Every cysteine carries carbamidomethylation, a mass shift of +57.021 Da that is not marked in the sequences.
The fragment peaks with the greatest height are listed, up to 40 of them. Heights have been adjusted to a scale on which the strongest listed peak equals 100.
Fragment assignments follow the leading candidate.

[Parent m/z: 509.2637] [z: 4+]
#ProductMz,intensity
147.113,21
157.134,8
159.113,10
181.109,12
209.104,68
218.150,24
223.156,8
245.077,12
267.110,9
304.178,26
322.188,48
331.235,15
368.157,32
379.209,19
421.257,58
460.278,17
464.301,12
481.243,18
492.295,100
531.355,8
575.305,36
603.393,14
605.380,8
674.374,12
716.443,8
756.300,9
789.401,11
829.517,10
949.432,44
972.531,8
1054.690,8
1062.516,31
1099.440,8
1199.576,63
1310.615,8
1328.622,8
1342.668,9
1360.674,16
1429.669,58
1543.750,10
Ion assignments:
| m/z | ion |
|---|---|
| 492.295 | b5 |
| 209.104 | b2 |
| 1199.576 | y10 |
| 1429.669 | y12 |
| 421.257 | b4 |
| 322.188 | b3 |
| 949.432 | y8 |
| 575.305 | y5 |
| 368.157 | int. TEH |
| 1062.516 | y9 |
| 304.178 | b3-18 |
| 218.150 | y2 |
| 147.113 | y1 |
| 481.243 | int. ITEH |
| 460.278 | y4 |
| 1360.674 | b12 |
| 331.235 | y3 |
| 464.301 | a5 |
| 181.109 | a2 |
| 245.077 | int. DE |
| 674.374 | y6 |
| 789.401 | y7 |
| 267.110 | int. EH |
| 1342.668 | b12-18 |
| 605.380 | b6 |
| 1310.615 | y11-18 |
| 1328.622 | y11 |
| 972.531 | b9 |
Call: HAIVAITEHICDVDELAK
Chance of being right: 0.99
Theoretical neutral mass: 2033.0252 Da
Precursor error: +0.3 ppm
Backbone bonds with an ion: 16 of 17
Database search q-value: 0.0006
Organism: Enterobacter cloacae
Measured neutral mass: 2033.026 Da

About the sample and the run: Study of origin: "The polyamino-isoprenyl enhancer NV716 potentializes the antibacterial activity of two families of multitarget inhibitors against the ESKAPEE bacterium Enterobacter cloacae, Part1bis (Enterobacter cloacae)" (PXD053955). The sample is from Enterobacter cloacae. Conditions of this sample: strain: ATCC 23355; material: cell lysate; extract: streptavidin enrichment of click-labelled proteins. Proteolysis was carried out with trypsin. MS instrument: Q Exactive Plus. Processing: isotope clusters collapsed and converted to charge 1; other peaks left as measured.